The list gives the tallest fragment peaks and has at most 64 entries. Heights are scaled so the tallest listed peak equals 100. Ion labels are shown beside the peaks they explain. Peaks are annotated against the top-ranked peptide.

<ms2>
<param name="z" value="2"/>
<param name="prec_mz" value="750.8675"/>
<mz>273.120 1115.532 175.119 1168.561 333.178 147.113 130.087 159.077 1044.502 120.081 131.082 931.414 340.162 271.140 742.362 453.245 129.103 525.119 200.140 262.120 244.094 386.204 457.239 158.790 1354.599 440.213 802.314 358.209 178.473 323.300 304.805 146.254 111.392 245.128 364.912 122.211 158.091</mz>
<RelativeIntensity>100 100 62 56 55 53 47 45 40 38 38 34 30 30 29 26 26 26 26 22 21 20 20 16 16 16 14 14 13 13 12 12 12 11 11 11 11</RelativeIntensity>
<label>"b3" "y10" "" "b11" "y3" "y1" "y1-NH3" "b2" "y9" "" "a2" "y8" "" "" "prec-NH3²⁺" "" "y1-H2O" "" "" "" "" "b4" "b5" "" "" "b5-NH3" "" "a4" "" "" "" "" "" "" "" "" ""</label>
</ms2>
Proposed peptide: SANIALINYADGEK + a sodium ion in place of a proton (+21.982 Da) (site open)
Conf.: highly likely
Other candidates: none
Protein match: Large ribosomal subunit protein uL2 (rplB, P42919); Position in protein: 88-101; Species: Bacillus subtilis; Measured neutral mass: 1499.720 Da

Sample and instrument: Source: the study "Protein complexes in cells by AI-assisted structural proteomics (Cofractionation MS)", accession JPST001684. Derived from Bacillus subtilis subsp. subtilis str. 168. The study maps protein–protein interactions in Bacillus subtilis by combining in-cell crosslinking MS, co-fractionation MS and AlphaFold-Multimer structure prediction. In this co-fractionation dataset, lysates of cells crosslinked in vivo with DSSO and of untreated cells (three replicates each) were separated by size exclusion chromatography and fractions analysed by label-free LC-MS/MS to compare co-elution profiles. The proteins underwent trypsin digestion. The spectra were recorded on Q Exactive.